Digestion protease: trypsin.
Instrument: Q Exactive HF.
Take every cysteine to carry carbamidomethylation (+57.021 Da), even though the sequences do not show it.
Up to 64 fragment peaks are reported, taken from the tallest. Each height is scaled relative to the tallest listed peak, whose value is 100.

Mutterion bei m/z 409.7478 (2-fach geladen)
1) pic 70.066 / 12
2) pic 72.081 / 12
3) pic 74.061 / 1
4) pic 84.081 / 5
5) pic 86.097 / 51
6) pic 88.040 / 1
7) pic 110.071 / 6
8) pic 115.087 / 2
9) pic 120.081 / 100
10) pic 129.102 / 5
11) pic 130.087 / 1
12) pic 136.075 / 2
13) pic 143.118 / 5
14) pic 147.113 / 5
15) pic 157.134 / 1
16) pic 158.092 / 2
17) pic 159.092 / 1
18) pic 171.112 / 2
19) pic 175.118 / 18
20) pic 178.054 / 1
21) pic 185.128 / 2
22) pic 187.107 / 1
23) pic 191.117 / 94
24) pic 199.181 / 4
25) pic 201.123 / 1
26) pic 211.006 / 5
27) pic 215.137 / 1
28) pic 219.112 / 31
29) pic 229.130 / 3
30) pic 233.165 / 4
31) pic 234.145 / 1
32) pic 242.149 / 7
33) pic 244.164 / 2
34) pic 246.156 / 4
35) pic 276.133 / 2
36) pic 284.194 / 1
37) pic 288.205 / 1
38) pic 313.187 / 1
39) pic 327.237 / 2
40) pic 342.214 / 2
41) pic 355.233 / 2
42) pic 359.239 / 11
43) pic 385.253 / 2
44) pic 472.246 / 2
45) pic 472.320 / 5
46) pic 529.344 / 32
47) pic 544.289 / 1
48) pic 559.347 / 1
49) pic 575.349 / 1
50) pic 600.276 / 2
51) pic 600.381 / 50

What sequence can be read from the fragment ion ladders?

The precursor appears at m/z 409.7478 with charge 2+; its neutral mass is 817.481 Da.

Take water plus a proton (19.018) as the start and read the y series from the C-terminus:
y1 175.118: +156.100 = R
y2 246.156: +71.038 = A
y3 359.239: +113.083 = L/I
y4 472.320: +113.081 = L/I
y5 529.344: +57.024 = G
y6 600.381: +71.037 = A
The last y ion falls 218.11 short of MH+, which corresponds to a gap that could be A + F

What the steps support is <218.11>AGLLAR; they leave the rest open. Any L could be I.

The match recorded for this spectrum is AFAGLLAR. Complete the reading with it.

218.11: AF, 218.106 by calculation
Whole peptide: calculated 817.481 Da, measured 817.481.

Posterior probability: 0.99
Labelled peaks: 175.12 = y1, 246.16 = y2, 359.24 = y3, 472.32 = y4, 529.34 = y5, 600.38 = y6, 219.11 = b2, 158.09 = y1-NH3, 229.13 = y2-NH3, 342.21 = y3-NH3, 191.12 = a2, 143.12 = int(GL-CO), 157.13 = int(LA-CO), 171.11 = int(GL), 185.13 = int(LA), 242.15 = int(AGL), 276.13 = int(FAG), 284.19 = int(GLL), 355.23 = int(AGLL), 86.10 = immonium L/I, 120.08 = immonium F